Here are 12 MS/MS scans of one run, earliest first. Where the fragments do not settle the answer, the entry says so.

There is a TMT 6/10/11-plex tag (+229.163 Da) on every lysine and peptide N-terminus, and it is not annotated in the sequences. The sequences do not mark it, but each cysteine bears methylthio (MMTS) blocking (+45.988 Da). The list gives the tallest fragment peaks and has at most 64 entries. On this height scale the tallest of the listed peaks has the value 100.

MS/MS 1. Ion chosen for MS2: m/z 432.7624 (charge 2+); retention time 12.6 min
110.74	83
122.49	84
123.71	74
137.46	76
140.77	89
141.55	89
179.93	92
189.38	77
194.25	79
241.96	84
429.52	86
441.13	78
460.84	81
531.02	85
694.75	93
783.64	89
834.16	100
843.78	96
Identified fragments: none made
Peptide call: unassigned

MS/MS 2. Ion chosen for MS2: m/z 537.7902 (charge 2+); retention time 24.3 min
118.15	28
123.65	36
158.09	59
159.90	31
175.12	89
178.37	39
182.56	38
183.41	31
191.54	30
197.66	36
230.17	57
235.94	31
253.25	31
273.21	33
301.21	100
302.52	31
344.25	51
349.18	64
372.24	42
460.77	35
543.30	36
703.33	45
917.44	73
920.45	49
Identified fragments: none made
Peptide call: no reliable match

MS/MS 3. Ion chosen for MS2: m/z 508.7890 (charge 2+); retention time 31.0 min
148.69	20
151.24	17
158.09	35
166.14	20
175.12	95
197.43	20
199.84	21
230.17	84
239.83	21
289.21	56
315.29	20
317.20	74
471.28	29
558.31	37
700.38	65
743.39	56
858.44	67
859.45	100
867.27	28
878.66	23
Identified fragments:
158.09 → y1-NH3
175.12 → y1
230.17 → whole tag
289.21 → a1
317.20 → b1
471.28 → b3
558.31 → b4
700.38 → y7
743.39 → b6
Peptide call: SPGSQGVR [likely, 80%]

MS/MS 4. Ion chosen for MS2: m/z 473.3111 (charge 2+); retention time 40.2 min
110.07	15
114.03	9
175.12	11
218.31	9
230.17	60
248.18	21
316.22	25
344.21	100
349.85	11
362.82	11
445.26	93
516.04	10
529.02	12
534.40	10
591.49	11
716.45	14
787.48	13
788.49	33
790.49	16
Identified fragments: none made
Peptide call: no reliable match

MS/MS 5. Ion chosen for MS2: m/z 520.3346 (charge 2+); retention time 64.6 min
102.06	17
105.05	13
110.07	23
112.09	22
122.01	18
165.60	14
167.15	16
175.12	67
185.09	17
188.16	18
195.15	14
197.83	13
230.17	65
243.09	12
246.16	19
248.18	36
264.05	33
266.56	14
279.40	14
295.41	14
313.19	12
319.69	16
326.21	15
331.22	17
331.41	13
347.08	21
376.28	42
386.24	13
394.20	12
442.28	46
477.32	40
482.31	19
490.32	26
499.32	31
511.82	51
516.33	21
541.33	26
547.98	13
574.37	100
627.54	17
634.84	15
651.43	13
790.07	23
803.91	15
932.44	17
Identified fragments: none made
Peptide call: none found

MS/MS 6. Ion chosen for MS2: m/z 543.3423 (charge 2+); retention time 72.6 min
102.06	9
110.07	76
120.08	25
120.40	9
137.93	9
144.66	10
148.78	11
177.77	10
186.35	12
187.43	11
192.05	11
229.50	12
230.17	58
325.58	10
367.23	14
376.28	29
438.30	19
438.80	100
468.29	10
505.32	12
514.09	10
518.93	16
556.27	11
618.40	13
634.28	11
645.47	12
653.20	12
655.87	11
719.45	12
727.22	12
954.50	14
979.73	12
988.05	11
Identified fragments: none made
Peptide call: unknown

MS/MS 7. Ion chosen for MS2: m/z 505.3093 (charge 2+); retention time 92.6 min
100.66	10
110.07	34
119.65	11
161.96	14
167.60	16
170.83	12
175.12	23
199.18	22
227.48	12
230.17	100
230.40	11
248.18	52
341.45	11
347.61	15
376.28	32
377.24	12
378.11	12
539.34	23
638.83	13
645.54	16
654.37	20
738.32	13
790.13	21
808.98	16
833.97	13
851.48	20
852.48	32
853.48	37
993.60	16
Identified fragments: none made
Peptide call: not identified

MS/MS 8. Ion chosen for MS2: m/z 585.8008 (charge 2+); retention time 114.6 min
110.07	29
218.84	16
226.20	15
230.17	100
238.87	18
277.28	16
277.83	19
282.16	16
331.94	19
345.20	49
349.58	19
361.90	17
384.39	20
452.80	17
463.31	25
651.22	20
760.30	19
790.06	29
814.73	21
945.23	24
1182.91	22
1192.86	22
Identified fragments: none made
Peptide call: unidentified

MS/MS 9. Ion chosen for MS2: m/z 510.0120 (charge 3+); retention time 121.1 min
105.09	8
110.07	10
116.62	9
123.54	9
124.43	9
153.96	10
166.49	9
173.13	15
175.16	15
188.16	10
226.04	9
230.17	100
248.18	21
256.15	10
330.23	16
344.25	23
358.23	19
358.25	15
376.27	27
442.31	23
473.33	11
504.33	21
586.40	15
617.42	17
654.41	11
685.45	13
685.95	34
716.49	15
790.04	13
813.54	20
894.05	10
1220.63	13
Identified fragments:
230.17 → whole tag
330.23 → a1
358.23 → b1
358.25 → b2^2
376.27 → y1
504.33 → y2
617.42 → y3
716.49 → y4
813.54 → y5
Peptide call: QKPVLQK [probable, 95%]

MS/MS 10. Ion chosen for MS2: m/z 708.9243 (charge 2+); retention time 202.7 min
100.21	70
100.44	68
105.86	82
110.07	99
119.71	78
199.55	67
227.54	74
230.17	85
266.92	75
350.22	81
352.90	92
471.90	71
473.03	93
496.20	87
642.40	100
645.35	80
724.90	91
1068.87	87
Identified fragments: none made
Peptide call: not identified

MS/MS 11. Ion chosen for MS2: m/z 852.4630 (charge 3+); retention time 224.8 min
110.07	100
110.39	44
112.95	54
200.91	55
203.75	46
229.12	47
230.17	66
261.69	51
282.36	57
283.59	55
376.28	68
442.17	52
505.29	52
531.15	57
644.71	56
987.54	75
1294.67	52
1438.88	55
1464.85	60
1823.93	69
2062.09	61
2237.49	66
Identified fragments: none made
Peptide call: no confident match

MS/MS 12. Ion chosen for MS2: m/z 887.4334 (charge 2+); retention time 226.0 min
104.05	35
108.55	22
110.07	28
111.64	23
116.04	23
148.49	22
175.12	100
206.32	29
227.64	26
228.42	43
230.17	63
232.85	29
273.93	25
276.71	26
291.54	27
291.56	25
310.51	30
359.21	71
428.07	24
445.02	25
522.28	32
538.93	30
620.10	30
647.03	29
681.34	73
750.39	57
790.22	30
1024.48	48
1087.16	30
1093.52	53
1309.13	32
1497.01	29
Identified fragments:
104.05 → imm. M
175.12 → y1
230.17 → whole tag
359.21 → b1
522.28 → b2
681.34 → y5
750.39 → b4
1024.48 → y8
1093.52 → b7
Peptide call: EYLDIDDMIFDR [likely, 80%]

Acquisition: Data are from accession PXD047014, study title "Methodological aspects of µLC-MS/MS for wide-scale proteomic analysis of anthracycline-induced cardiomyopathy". The sample derives from Oryctolagus cuniculus. Sample conditions: strain: New Zealand White; material: left ventricular myocardium; tmt channels: daunorubicin-treated and saline control, 3 animals each. The enzyme used for digestion was trypsin. MS2 spectra: HCD, acquired on Q Exactive.